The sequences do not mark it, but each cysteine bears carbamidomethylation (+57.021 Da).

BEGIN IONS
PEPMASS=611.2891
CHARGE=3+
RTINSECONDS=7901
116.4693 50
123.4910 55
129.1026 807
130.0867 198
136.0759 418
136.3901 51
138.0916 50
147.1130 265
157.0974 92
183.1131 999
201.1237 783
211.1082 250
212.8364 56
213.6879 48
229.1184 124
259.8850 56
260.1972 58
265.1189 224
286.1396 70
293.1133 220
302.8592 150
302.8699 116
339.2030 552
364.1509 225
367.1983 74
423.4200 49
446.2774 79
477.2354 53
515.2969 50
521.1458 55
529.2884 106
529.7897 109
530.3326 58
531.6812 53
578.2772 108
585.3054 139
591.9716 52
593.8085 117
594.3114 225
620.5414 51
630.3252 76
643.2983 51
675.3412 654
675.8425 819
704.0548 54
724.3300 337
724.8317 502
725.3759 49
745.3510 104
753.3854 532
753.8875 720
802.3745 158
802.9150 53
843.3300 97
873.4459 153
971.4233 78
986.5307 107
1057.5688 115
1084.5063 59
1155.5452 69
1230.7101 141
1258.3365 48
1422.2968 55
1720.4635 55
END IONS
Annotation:
147.1130  y1
260.1972  y2
446.2774  y3
843.3300  y6
971.4233  y7
1084.5063  y8
1155.5452  y9
578.2772  y9^2+
724.3300  y11^2+
802.3745  y13^2+
229.1184  b2
286.1396  b3
129.1026  y1-H2O
130.0867  y1-NH3
515.2969  y4-H3PO4
630.3252  y5-H3PO4
745.3510  y6-H3PO4
873.4459  y7-H3PO4
986.5307  y8-H3PO4
1057.5688  y9-H3PO4
529.2884  y9-H3PO4^2+
593.8085  y10-H3PO4^2+
675.3412  y11-H3PO4^2+
753.3854  y13-H3PO4^2+
802.9150  y14-H3PO4^2+
211.1082  b2-H2O
367.1983  b4-H2O
201.1237  a2
157.0974  VG internal
265.1189  YE-CO internal
293.1133  YE internal
364.1509  YEA internal
477.2354  YEAL internal
136.0759  imm. Y
529.7897  y9-H3PO4^2+ 13C
675.8425  y11-H3PO4^2+ 13C
724.8317  y11^2+ 13C
753.8875  y13-H3PO4^2+ 13C
Suggested sequence: EVGVYEALKDDS[Phospho]WLK
Certainty: confident, 99%
Elemental formula: C80H123N18O29P
Precursor mass error: +0.7 ppm
Intensity explained: 73%
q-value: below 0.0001
From protein: Malate dehydrogenase, cytoplasmic (MDH1, P40925)
Location: 206-220
Taxon: Homo sapiens

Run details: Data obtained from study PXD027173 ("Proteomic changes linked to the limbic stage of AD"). Derived from Homo sapiens. Sample details: material: brain tissue, entorhinal cortex; clinical group: Alzheimer's disease (Braak stage III-IV); extract: Fe(III)-IMAC phosphopeptide enrichment. Cleaved with trypsin. Mass spectrometer Q Exactive HF, fragmentation HCD.